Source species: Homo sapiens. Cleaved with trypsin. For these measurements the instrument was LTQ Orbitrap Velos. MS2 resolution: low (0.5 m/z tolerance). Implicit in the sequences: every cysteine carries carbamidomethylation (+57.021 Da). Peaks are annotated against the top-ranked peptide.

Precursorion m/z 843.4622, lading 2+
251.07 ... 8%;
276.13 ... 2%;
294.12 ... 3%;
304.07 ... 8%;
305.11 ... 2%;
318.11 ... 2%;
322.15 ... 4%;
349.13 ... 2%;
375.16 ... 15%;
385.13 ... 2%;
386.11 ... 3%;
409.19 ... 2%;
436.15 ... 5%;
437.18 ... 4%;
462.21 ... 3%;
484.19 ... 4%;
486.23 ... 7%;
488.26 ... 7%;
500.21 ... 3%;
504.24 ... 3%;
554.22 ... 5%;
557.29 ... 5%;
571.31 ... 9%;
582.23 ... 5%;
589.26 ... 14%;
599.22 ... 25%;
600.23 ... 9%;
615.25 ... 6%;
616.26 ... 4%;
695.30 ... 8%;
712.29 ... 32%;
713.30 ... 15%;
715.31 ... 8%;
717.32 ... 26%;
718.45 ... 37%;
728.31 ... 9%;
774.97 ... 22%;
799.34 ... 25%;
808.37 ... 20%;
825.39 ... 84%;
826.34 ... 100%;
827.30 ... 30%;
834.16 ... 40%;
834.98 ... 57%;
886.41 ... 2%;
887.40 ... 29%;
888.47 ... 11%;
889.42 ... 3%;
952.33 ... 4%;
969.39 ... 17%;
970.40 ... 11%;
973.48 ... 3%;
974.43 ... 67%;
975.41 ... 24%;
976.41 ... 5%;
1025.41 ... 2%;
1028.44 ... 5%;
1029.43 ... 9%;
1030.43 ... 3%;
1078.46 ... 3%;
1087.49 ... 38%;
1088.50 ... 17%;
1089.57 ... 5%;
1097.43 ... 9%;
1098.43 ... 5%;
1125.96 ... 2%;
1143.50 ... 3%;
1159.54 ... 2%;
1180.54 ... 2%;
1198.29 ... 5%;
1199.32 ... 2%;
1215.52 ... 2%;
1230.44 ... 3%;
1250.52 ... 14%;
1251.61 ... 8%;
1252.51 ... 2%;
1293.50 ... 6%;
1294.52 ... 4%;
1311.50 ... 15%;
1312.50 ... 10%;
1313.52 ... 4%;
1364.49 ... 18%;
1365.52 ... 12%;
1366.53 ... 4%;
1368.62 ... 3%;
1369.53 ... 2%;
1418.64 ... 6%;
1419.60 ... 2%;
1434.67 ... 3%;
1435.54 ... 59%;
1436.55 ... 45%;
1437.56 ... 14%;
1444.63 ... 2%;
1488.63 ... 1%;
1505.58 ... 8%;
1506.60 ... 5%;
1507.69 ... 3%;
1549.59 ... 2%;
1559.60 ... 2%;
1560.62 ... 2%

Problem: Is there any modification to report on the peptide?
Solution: Yes, record a heavy SILAC label on R15.

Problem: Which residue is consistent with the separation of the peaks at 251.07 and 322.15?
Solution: The difference is 71.08, which corresponds to alanine (A), residue mass 71.04.

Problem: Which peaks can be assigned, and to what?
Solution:
318.11 → y(2)
375.16 → y(3)
488.26 → y(4)
589.26 → y(5)
717.32 → y(6)
887.40 → y(8)
974.43 → y(9)
1087.49 → y(10)
1250.52 → y(11)
1364.49 → y(12)
1435.54 → y(13)
718.45 → y(13)++
774.97 → y(14)++
251.07 → b(2)
322.15 → b(3)
436.15 → b(4)
599.22 → b(5)
712.29 → b(6)
799.34 → b(7)
969.39 → b(9)
1097.43 → b(10)
1311.50 → b(12)
1368.62 → b(13)
1505.58 → b(14)
1418.64 → y(13)-NH3
304.07 → b(3)-H2O
582.23 → b(5)-NH3
695.30 → b(6)-NH3
952.33 → b(9)-NH3
1180.54 → b(11)-H2O
1293.50 → b(12)-H2O
1488.63 → b(14)-NH3
294.12 → a(3)
571.31 → y(5)-H2O or a(5)
834.16 → p-H2O++
600.23 → b(5) isotope
713.30 → b(6) isotope
888.47 → y(8) isotope
970.40 → b(9) isotope
975.41 → y(9) isotope
1088.50 → y(10) isotope
1098.43 → b(10) isotope
1251.61 → y(11) isotope
1312.50 → b(12) isotope
1365.52 → y(12) isotope
1369.53 → b(13) isotope
1419.60 → y(13)-NH3 isotope
1436.55 → y(13) isotope
1506.60 → b(14) isotope

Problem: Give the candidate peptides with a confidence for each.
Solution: HIANYISGIQTIGHR(+6)
Reliability: confident
Alternatives: none in contention